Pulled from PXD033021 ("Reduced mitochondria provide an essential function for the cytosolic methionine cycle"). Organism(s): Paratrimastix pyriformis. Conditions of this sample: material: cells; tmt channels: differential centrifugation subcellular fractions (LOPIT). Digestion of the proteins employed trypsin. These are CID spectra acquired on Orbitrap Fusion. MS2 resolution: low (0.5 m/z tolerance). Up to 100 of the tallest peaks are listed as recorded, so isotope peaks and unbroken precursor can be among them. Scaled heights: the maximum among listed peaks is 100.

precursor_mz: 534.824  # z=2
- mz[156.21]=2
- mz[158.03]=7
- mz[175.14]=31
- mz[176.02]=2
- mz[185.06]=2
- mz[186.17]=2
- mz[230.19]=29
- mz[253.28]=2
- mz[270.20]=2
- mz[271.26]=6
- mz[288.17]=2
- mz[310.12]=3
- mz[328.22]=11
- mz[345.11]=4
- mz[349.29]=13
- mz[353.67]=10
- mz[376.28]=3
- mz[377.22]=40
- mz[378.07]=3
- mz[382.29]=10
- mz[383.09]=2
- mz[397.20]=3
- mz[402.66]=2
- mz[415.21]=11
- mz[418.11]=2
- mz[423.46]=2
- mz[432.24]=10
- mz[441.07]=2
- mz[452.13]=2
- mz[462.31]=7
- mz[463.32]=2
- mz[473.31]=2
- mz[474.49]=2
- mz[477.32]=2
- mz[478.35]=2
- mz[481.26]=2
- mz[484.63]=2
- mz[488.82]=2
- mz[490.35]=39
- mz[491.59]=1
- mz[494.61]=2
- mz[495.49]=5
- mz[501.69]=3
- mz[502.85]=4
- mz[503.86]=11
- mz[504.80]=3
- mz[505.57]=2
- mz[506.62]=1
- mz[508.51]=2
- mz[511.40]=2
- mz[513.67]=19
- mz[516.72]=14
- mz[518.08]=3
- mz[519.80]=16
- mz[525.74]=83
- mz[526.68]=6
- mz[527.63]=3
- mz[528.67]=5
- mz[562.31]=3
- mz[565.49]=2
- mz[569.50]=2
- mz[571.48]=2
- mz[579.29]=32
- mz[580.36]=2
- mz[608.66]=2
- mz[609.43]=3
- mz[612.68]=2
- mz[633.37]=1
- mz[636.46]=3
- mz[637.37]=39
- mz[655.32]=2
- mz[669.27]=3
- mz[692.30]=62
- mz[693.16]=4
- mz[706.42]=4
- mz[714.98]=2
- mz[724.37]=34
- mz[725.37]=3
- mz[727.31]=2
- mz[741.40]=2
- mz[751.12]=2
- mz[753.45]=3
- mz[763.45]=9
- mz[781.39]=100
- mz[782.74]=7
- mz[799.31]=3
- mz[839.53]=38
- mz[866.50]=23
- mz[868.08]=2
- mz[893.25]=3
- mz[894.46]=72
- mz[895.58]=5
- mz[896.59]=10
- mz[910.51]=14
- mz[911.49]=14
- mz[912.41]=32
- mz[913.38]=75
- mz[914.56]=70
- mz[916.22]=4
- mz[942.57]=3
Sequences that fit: {"(+229.16)-FLFSGLR": "99%"}
Modified residues: a TMT 6/10/11-plex tag on the N-terminus | Calculated mass: 1067.6331 Da | Matched intensity: 56% | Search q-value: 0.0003 | Protein's organism: Paratrimastix pyriformis | Neutral mass: 1067.633 Da | Order not fixed by the main ion series: none
What each peak is: 158.03: y1-NH3 | 175.14: y1 | 328.22: y3-NH3 | 345.11: y3 | 349.29: a1 | 377.22: b1 | 378.07: b1 13C | 415.21: y4-NH3 | 432.24: y4 | 462.31: a2 | 490.35: b2 | 525.74: precursor-H2O²⁺ | 562.31: y5-NH3 | 579.29: y5 | 580.36: y5 13C | 609.43: a3 | 637.37: b3 | 692.30: y6 | 693.16: y6 13C | 706.42: b4-H2O | 724.37: b4 | 725.37: b4 13C | 753.45: a5 | 763.45: b5-H2O | 781.39: b5 | 866.50: a6 | 894.46: b6 | 895.58: b6 13C